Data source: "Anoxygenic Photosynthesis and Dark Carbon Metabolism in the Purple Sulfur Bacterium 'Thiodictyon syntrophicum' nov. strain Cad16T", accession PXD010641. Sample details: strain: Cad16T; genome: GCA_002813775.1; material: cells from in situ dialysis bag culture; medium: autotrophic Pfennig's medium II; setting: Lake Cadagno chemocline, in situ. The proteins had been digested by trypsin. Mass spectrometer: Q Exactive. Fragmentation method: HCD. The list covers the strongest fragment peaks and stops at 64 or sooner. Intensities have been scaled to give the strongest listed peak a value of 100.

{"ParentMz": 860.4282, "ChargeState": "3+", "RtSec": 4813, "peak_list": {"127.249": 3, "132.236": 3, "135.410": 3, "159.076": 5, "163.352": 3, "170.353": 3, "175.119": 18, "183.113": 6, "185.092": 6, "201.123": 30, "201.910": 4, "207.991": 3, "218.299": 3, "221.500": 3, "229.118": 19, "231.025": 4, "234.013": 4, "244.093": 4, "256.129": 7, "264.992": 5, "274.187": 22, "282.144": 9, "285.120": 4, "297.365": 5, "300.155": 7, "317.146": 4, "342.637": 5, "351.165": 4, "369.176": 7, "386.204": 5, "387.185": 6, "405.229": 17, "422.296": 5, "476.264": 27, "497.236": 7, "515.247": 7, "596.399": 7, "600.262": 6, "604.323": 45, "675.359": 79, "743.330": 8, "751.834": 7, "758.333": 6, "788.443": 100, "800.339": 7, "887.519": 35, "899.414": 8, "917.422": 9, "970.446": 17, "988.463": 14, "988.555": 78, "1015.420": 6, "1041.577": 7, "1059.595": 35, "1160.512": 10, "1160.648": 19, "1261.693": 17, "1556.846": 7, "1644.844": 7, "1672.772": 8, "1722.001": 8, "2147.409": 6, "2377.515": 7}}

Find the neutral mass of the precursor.
With 1.00728 as the proton mass, (m/z − 1.00728) × 3 = 2578.263 Da.

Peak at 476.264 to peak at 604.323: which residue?
It works out to 128.059, which fits glutamine (Q) (residue mass 128.059).

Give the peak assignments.
159.08 is int(AS), 175.12 is y1, 201.12 is a2, 229.12 is b2, 244.09 is int(AGD), 274.19 is y2, 282.14 is b3-H2O, 300.16 is b3, 317.15 is int(SQT), 369.18 is b4-H2O, 386.20 is int(VASQ), 387.19 is b4, 405.23 is y3, 476.26 is y4, 497.24 is b5-H2O, 515.25 is b5, 604.32 is y5, 675.36 is y6, 788.44 is y7, 800.34 is b8-H2O, 887.52 is y8, 899.41 is b9-H2O, 917.42 is b9, 970.45 is b10-H2O, 988.46 is b10, 988.56 is y9, 1041.58 is y10-H2O, 1059.60 is y10, 1160.51 is b12, 1160.65 is y11, 1261.69 is y12, 1644.84 is y17-H2O

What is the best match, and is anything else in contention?
1. EVASQTSDVAGDGTTTATVLAQAMVR [high]